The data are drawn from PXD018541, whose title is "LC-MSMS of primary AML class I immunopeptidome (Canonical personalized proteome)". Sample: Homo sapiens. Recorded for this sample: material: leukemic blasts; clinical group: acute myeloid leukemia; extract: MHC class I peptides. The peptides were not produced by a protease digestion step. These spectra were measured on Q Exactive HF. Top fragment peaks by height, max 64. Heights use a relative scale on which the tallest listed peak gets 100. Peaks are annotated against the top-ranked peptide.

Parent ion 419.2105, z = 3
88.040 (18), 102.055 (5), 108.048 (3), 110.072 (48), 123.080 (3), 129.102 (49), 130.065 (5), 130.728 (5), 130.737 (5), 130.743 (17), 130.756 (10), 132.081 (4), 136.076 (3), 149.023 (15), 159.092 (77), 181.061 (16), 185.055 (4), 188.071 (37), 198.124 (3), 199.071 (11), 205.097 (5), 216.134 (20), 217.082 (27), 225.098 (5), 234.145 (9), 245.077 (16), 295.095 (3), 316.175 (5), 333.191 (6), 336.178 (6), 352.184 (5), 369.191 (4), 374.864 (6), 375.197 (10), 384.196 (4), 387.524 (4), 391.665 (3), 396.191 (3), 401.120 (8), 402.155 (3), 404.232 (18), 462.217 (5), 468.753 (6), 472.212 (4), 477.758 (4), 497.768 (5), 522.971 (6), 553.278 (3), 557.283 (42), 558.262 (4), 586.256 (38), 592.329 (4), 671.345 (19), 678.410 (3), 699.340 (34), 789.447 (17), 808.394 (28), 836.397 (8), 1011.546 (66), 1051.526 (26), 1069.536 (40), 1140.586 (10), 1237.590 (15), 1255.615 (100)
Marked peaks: 205.097: y1, 333.191: y2, 557.283: y4, 1011.546: y8, 1140.586: y9, 245.077: b2, 472.212: b4, 586.256: b5, 699.340: b6, 836.397: b7, 462.217: b8++, 1051.526: b9, 384.196: y6-NH3++, 497.768: y8-NH3++, 88.040: a1, 217.082: a2, 558.262: a5, 671.345: a6, 1255.615: precursor, 198.124: internal-SK-H2O, 216.134: internal-SK, 225.098: internal-HS, 102.055: Imm-E, 110.072: Imm-H, 159.092: Imm-W
Ranked matches:
1. DEARNLHSKW	99%
Formula: C54H82N18O17
Calculated monoisotopic mass: 1254.6105 Da
Precursor error: -0.7 ppm
Explained intensity: 60%
From protein: Spectrin beta chain, non-erythrocytic 1 (SPTBN1, Q01082)
Residues: 1304-1313
Organism: Homo sapiens
Residues whose order the peaks leave open: A3-R4